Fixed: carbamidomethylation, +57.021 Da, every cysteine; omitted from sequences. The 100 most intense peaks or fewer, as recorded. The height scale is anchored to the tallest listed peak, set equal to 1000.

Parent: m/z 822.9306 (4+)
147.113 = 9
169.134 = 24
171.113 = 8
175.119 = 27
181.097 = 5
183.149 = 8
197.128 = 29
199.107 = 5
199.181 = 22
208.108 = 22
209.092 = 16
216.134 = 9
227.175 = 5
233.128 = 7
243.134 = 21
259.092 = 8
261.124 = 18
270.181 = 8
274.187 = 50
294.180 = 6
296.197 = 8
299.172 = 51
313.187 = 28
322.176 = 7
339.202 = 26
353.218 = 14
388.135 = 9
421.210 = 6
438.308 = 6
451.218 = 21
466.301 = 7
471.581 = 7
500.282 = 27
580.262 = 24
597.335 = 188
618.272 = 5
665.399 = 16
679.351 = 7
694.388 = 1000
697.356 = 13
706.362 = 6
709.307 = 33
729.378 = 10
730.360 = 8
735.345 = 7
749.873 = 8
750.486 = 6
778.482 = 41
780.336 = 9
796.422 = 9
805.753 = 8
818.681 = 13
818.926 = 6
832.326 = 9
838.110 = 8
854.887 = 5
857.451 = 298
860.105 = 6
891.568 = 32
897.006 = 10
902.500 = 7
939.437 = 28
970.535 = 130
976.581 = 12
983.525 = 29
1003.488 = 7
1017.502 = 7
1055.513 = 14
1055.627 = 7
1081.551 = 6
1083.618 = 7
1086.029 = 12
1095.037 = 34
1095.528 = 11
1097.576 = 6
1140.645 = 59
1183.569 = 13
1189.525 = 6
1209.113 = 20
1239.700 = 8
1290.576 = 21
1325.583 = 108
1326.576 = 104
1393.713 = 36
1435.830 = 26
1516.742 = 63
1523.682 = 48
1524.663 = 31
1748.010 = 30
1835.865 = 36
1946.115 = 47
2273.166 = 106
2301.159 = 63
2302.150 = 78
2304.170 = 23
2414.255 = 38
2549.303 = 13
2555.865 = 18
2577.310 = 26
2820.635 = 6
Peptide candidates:
- QPIEEEASSKEDPTPSKPVVGIIYPPPEVR (highly likely, 90%)
Modified residues: none | Calculated monoisotopic mass: 3287.6925 Da | Precursor error: +0.2 ppm | Explained intensity: 80% | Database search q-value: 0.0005 | Measured neutral mass: 3287.693 Da | Order not fixed by the main ion series: Q1-I3, E4-D12, P13-T14, P15-K17, P18-V19, P27-E28
Fragment annotation: {"169.13": "internal-PV-CO", "171.11": "internal-GI", "175.12": "y1", "181.10": "internal-PT-H2O", "197.13": "internal-PV", "199.11": "internal-PT", "199.18": "internal-II-CO", "208.11": "b2-H2O", "209.09": "b2-NH3", "216.13": "internal-SK", "227.18": "internal-II", "233.13": "internal-YP-CO", "243.13": "internal-IE", "259.09": "internal-EE", "261.12": "internal-YP", "270.18": "internal-VGI", "274.19": "y2", "296.20": "internal-PVV", "299.17": "y5 2+", "313.19": "internal-PSK", "322.18": "b3-NH3", "339.20": "b3", "353.22": "internal-PVVG", "388.14": "internal-EEE", "421.21": "internal-PPPE", "451.22": "b4-NH3", "466.30": "internal-PVVGI", "500.28": "y4", "580.26": "b5-NH3", "597.34": "y5", "694.39": "y6", "709.31": "b6-NH3", "780.34": "b7-NH3", "818.68": "prec-NH3 4+", "818.93": "prec-NH3 4+ M+1", "854.89": "b16-NH3 2+", "857.45": "y7", "970.54": "y8", "1083.62": "y9", "1095.04": "b21-NH3 2+", "1140.65": "y10", "1239.70": "y11", "1325.58": "b12-H2O", "1326.58": "b12-H2O M+1", "1435.83": "y13", "1523.68": "b14-H2O", "1524.66": "b14-NH3", "1748.01": "y16", "1835.87": "b17-H2O", "1946.12": "y18", "2301.16": "b22-H2O", "2302.15": "b22-H2O M+1", "2414.26": "b23-H2O", "2577.31": "b24-H2O"}

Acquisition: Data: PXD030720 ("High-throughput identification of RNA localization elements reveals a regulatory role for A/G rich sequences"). The sample was prepared from Mus musculus. The study identifies RNA sequence elements in mouse 3′ UTRs that direct transcripts to neurites, using a massively parallel reporter assay in neuronal cell lines. Proteins binding the identified localization elements were found by pull-down with desthiobiotinylated RNA probes from lysates of differentiated CAD or N2a cells, followed by LC-MS/MS. Recorded for this sample: material: RNA pull-down eluate from differentiated neuronal cell lysate; extract: desthiobiotinylated RNA affinity purification. The enzyme used for digestion was trypsin. Source instrument: Q Exactive HF. Charge deconvolution was applied to those fragments whose charge was readable.